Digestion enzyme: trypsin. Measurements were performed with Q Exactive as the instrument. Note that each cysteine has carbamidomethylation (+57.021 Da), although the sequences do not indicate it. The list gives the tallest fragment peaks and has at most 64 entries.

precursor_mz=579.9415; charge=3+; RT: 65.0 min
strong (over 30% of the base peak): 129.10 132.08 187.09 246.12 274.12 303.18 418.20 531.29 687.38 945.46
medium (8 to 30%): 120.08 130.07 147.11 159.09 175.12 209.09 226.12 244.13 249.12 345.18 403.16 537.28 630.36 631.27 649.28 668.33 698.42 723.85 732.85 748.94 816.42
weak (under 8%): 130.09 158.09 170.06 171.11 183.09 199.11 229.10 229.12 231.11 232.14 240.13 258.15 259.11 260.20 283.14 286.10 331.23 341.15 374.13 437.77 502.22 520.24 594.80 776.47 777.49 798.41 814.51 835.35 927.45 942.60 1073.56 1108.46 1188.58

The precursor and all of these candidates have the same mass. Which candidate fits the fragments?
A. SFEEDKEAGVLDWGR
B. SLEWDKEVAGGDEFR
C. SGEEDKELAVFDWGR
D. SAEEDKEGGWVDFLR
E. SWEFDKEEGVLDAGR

The answer is E.

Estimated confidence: secure
Matched peaks:
a2	246.12
y3	303.18
y5	531.29
b2	274.12
y4	418.20
y7	687.38
y9	945.46
y8	816.42
y13-H2O++	723.85
y13++	732.85
Imm-W	159.09
y1	175.12
Imm-F	120.08
y12++	668.33
y10++	537.28
b3	403.16
y6	630.36
y11++	594.80
b9	1108.46
y2	232.14
internal LD	229.12
internal EFDK	520.24
internal KE-H2O	240.13
y11	1188.58
internal KE	258.15
y9-H2O	927.45
y1-NH3	158.09
y10	1073.56
y8-H2O	798.41
Likely interfering peptide: DKTPDQLKEQLLALK (3+, m/z 580.67): y1 147.11, b2 244.13, y2 260.20, y3 331.23, b3 345.18, y7 814.51, y8 942.60